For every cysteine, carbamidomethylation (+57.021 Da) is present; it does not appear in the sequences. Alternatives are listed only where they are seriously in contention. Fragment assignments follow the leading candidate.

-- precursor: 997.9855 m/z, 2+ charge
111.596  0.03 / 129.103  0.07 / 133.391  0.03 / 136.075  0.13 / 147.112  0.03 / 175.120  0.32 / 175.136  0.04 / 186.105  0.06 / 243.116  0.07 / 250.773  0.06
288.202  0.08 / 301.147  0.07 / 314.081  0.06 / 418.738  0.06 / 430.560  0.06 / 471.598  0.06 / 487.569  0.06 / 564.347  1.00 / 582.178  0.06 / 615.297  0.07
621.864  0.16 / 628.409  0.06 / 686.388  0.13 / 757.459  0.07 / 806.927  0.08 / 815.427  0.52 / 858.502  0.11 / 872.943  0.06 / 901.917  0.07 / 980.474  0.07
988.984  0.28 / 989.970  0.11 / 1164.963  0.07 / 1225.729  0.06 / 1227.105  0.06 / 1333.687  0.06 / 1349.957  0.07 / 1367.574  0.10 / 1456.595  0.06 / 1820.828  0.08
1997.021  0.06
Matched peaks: y1 175.120; y2 288.202; y5 628.409; y6 757.459; y7 858.502; y9^2+ 564.347; y10^2+ 621.864; y11^2+ 686.388; y13^2+ 815.427; y14^2+ 872.943; b11 1367.574; b15 1820.828; y13-NH3^2+ 806.927; b15-H2O^2+ 901.917; precursor-H2O^2+ 988.984; Imm-Y 136.075
Candidate peptides:
1. YSDEEEDLRTELNLLR | 99%
Modified residues: none
Molecular formula: C84H135N23O33
Monoisotopic mass: 1993.9593 Da
Precursor mass error: -1.4 ppm
Bond coverage: 10 of 15
Precursor neutral mass: 1993.956 Da
Residues whose order the peaks leave open: Y1-S2, L8-R9, L12-L14

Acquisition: Conditions of this sample: run type: standard. The data were collected using HCD fragmentation. Sample: chemically synthesised peptides.